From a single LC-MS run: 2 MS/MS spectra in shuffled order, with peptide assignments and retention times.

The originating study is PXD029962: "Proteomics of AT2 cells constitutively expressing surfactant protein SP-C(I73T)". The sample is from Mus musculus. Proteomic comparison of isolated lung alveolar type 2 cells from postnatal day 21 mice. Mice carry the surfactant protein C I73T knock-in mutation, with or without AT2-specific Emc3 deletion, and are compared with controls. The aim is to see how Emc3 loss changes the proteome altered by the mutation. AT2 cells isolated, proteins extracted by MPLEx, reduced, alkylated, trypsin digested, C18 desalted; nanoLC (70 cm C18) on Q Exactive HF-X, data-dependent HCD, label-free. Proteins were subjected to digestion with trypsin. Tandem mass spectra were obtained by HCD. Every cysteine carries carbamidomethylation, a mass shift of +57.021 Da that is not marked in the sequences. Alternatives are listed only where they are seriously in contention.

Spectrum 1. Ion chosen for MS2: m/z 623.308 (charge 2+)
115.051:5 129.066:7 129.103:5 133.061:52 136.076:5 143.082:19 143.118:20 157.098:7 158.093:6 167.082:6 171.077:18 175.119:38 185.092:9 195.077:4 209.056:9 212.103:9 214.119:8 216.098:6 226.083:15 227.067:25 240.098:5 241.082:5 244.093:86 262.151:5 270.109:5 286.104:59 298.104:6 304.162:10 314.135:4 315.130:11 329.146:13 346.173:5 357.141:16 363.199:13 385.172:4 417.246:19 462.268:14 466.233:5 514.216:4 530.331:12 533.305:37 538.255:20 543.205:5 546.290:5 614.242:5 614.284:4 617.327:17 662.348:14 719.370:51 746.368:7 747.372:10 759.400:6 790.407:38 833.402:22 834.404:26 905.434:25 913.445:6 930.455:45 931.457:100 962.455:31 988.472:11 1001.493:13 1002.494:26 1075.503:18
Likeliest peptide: GLP[Oxidation]GDAGEAVTSR
Probability correct: 0.90
Also possible: -
Marked peaks: y1+ 175.12; y2+ 262.15; y3+ 363.20; y4+ 462.27; y5+ 533.31; y6+ 662.35; y7+ 719.37; y8+ 790.41; y9+ 905.43; y10+ 962.46; y11+ 1075.50; y11++ 538.26; y1-NH3+ 158.09; y3-NH3+ 346.17; a2+ 143.12; GDA internal 244.09; P[Oxidation]GD internal 286.10; AGEA internal 329.15; P[Oxidation]GDA internal 357.14; P[Oxidation]GDAGE internal 543.21
RT (min): 27.8

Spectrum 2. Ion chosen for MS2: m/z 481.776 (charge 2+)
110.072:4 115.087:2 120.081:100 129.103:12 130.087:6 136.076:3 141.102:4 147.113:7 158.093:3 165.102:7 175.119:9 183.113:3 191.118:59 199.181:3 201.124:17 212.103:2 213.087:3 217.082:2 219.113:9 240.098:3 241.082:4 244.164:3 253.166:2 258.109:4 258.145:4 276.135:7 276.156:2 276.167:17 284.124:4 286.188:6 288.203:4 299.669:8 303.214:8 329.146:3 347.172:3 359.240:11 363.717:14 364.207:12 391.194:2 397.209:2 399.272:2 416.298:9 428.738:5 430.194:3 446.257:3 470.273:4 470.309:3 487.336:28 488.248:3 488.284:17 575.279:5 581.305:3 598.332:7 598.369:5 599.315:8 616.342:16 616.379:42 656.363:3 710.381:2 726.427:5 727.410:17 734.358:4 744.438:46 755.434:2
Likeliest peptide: AFQEAIRK
Probability correct: 0.99
Also possible: -
Marked peaks: y1+ 147.11; y2+ 303.21; y3+ 416.30; y4+ 487.34; y5+ 616.38; y6+ 744.44; y7++ 446.26; b2+ 219.11; b3+ 347.17; y1-H2O+ 129.10; y1-NH3+ 130.09; y2-NH3+ 286.19; y3-NH3+ 399.27; y4-NH3+ 470.31; y5-H2O+ 598.37; y6-H2O+ 726.43; y6-NH3+ 727.41; y6-H2O++ 363.72; y6-NH3++ 364.21; a2+ 191.12; QE-H2O internal 240.10; QE internal 258.11; FQ internal 276.14; QEA internal 329.15; EAIR internal 470.27; F immonium 120.08
RT (min): 41.5